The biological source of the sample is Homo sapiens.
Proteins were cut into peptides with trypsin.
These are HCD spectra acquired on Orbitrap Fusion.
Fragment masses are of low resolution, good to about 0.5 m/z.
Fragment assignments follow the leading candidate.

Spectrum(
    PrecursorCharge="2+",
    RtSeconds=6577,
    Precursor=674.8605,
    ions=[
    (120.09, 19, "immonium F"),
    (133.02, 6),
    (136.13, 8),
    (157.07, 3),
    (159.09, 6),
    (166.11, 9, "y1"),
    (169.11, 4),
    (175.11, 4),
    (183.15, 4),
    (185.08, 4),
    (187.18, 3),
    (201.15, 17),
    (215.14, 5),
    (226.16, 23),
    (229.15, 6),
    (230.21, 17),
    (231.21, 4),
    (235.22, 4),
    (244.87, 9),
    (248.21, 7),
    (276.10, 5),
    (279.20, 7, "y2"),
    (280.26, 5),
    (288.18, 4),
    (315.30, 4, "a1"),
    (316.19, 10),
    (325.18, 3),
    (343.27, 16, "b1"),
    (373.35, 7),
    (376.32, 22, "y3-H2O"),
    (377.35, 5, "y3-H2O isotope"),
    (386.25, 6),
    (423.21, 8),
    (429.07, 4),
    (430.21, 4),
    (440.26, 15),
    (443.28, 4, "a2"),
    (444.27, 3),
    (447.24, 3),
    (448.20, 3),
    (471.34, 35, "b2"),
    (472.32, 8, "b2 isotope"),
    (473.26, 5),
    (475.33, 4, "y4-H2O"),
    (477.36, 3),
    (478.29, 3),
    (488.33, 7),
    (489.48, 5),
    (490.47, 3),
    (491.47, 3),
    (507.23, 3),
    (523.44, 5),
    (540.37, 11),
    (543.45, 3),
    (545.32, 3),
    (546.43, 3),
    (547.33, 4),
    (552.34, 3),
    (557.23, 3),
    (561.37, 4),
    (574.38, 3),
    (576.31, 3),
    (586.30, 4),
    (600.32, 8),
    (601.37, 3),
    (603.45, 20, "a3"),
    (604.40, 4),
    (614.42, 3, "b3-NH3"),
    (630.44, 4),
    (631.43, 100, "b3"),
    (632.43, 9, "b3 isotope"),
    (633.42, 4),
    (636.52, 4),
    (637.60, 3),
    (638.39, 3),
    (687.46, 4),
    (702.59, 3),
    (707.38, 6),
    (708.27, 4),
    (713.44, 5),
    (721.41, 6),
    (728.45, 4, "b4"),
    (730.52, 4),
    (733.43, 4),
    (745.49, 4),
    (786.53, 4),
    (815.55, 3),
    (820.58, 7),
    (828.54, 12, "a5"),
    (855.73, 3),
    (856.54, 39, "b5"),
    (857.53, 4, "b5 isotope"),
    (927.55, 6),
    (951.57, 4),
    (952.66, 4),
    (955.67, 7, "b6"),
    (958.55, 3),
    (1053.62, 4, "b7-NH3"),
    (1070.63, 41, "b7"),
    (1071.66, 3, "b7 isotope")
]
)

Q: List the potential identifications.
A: (+229.16)-LQC(+57.02)PQVDLF [very strong, 99%]

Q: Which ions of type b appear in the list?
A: b1, b2, b3, b4, b5, b6 and b7.

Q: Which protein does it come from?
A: Aflatoxin B1 aldehyde reductase member 2 (AKR7A2, O43488), residues 130 to 138.

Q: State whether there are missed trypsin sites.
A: The peptide contains none.

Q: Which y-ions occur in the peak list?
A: y1 and y2.